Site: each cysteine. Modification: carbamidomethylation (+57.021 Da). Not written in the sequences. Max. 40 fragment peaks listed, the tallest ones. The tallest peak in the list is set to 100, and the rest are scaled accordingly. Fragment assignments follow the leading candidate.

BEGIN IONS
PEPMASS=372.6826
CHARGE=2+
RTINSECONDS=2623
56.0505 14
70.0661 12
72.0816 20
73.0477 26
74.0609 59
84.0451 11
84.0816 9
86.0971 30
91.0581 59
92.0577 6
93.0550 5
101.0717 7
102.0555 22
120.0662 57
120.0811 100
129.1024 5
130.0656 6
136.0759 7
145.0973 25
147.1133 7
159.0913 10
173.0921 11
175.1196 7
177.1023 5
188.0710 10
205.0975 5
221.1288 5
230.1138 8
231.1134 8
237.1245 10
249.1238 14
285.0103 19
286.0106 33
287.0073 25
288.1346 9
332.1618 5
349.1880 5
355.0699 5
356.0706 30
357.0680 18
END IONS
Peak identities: a1 (74.0609) | y1-H2O (102.0555) | y1 (120.0662) | imm(F) (120.0811) | a2 (145.0973) | b2 (173.0921) | int GF-CO (177.1023) | int GF (205.0975) | b3 (230.1138) | y2-H2O (249.1238)
Top hit: TAGFTFT
Estimated probability: 0.80
Precursor neutral mass: 743.351 Da

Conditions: The sample was digested using trypsin. For these spectra the fragmentation method was HCD.